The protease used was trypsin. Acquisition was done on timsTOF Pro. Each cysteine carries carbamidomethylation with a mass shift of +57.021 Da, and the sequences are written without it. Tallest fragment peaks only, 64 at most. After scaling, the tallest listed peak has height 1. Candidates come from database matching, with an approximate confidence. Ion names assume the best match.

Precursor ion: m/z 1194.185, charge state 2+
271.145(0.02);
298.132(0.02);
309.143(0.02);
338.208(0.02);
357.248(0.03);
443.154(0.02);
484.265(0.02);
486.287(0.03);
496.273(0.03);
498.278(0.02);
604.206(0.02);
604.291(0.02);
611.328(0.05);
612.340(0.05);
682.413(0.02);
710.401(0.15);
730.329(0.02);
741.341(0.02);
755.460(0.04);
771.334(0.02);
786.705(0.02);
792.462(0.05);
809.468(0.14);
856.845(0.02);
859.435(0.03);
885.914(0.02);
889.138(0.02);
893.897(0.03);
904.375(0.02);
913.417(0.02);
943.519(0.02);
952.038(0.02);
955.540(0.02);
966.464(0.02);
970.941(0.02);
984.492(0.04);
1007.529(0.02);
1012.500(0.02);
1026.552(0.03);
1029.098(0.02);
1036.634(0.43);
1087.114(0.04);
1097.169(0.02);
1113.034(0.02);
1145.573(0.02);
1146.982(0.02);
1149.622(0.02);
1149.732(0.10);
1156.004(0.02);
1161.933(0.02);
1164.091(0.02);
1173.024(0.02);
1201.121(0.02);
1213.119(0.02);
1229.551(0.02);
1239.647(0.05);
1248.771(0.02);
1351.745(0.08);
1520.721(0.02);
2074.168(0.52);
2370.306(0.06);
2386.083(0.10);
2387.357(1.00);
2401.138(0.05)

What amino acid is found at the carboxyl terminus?
That is lysine (K).

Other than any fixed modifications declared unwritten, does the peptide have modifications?
Negative.

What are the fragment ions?
357.248: y3 +PIK
486.287: y4 +E
755.460: y7 +GLV
1036.634: y10 +PAL
1149.732: y11 +I
1248.771: y12 +V
2074.168: y20
1087.114: y21(2+) +V
611.328: b6
710.401: b7 +V
809.468: b8 +V
1351.745: b13
1007.529: b10-H2O
2387.357: p
496.273: internal PAEVV

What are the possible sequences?
TLVPAEVVSENVIPALGLVEPIK
Estimated probability: 0.99
Other contenders: none close

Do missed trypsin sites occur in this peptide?
None.

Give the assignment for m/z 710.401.
The ion b7 accounts for m/z 710.401: the first 7 residues (TLVPAEV), charge 1+.

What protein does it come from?
Prosaposin (PSAP, P26779), residues 282 to 304.